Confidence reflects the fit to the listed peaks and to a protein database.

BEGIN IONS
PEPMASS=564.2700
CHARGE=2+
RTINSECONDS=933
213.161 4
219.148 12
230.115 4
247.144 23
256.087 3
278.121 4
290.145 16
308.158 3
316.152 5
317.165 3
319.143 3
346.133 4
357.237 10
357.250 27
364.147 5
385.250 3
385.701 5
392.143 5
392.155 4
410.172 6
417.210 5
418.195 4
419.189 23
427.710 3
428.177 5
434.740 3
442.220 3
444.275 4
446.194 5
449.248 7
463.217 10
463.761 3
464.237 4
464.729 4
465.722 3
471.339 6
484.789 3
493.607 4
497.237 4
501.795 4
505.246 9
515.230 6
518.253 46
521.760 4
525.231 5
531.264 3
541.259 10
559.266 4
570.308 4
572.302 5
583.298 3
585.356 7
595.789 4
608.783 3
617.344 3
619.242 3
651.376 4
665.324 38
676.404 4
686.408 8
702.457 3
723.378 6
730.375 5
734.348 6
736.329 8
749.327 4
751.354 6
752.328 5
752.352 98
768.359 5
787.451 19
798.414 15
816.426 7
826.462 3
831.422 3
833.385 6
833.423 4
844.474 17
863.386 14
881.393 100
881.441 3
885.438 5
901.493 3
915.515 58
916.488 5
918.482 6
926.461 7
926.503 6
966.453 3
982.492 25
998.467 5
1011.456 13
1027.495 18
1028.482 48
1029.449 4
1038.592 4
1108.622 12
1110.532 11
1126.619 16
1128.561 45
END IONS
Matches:
- VFESFVEDR (prob. 0.99)
Modified residues: none; Mass error: -3.6 ppm; Protein: GTPase-activating protein GYP2 (MDR1, P53258); Residues: 377-385; Protein's organism: Saccharomyces cerevisiae; Precursor neutral mass: 1126.525 Da; Residues the ladder does not order: D8-R9
Fragment assignments:
881.393,y7
752.352,y6
1028.482,y8
518.253,y4
665.324,y5
247.144,b2
419.189,y3
290.145,y2
863.386,y7-H2O
1011.456,y8-NH3
219.148,a2
463.217,b4
734.348,y6-H2O
364.147,internal FES
Likely also present: VLAGTTDIPLK/2 at m/z 564.34, with b2 213.161, y3 357.250, y5 585.356, y6 686.408, y7 787.451, y8 844.474, y9 915.515

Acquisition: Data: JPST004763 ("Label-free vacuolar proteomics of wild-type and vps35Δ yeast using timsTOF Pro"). The sample was sourced from Saccharomyces cerevisiae. Sample conditions: strain: BY4741; material: isolated vacuoles; genotype: vps35 deletion; time: stationary phase. Enzyme: trypsin. Source instrument: timsTOF Pro.